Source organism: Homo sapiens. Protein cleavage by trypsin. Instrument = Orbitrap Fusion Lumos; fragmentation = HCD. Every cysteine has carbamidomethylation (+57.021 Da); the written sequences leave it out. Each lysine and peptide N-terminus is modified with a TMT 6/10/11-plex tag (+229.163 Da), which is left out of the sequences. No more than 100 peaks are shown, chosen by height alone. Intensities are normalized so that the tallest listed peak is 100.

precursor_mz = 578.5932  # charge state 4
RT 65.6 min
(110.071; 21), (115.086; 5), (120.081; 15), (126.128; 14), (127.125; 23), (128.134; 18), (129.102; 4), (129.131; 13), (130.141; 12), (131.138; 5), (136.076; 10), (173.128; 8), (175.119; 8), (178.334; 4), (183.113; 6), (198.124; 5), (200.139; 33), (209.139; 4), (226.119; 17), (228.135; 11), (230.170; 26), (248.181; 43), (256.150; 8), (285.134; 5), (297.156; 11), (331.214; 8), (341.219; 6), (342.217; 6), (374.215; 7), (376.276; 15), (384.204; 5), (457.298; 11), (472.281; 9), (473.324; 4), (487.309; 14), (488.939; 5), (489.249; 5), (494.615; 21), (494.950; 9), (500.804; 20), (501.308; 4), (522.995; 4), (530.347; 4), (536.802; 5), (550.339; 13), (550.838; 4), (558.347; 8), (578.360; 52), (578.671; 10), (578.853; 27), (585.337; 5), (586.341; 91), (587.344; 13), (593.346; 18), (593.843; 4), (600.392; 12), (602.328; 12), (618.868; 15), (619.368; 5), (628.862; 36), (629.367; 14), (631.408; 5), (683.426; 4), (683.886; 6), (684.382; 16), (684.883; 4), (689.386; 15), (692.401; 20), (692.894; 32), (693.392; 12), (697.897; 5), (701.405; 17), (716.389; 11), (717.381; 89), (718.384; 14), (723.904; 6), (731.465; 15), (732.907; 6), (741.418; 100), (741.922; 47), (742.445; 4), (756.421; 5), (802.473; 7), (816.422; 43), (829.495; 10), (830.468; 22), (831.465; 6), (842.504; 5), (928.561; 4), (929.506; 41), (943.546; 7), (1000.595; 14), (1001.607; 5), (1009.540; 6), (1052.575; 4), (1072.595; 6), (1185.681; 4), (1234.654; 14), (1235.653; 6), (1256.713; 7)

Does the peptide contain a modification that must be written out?
None.

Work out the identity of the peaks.
376.28 is y1 +K, 331.21 is y3 2+ +ER, 1000.60 is y6 +PLE, 500.80 is y6 2+, 550.34 is y7 2+ +V, 618.87 is y8 2+ +H, 692.40 is y9 2+ +F, 487.31 is b3 +ASV, 600.39 is b4 +I, 829.50 is b6 +TQ, 928.56 is b7 +V, 683.89 is y9-NH3 2+, 683.43 is b5-H2O, 110.07 is imm. H, 120.08 is imm. F, 230.17 is whole tag, 126.13 is reporter, 127.13 is reporter, 128.13 is reporter, 129.13 is reporter, 130.14 is reporter, 131.14 is reporter, 501.31 is y6 2+ isotope, 550.84 is y7 2+ isotope, 619.37 is y8 2+ isotope, 1001.61 is y6 isotope

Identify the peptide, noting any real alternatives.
{"ASVITQVFHVPLEERK": "99%"}

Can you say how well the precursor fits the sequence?
Error in ppm: -1.2 (calculated m/z 578.5939).